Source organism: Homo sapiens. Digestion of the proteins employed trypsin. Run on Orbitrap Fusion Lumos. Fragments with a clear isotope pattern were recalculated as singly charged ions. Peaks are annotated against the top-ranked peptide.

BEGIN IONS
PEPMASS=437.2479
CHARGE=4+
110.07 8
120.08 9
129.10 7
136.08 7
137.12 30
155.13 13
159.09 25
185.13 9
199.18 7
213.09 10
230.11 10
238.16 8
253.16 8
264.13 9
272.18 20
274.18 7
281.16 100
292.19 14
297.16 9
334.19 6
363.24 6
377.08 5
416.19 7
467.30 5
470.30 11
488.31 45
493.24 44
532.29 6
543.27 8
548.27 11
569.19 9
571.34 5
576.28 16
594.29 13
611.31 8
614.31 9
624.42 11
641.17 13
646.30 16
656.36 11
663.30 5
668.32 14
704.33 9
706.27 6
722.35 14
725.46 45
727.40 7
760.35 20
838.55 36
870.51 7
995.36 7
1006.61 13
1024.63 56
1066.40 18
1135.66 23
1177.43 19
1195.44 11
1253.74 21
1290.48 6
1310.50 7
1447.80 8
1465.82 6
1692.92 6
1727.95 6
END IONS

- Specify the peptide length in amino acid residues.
  It contains 14 residues.

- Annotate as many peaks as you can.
  155.13 y1, 292.19 y2, 488.31 y4, 624.42 y5, 725.46 y6, 363.24 y6(2+), 838.55 y7, 1024.63 y8, 1253.74 y10, 1465.82 y12, 281.16 b2, 493.24 b4, 594.29 b5, 722.35 b6, 137.12 y1-18, 274.18 y2-18, 470.30 y4-18, 1135.66 y9-17, 1447.80 y12-18, 264.13 b2-17, 576.28 b5-18, 704.33 b6-18, 253.16 a2, 213.09 int PD, 230.11 int TQ, 238.16 int TK[Label:13C(6)15N(2)], 334.19 int PVH, 416.19 int TQW, 110.07 imm. H, 159.09 imm. W

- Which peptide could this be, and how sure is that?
  R[Label:13C(6)15N(4)]NPDTQWITK[Label:13C(6)15N(2)]PVHK[Label:13C(6)15N(2)] [very strong]

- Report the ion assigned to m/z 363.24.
  m/z 363.24, ion y6(2+), the last 6 residues (TKPVHK), charge 2+.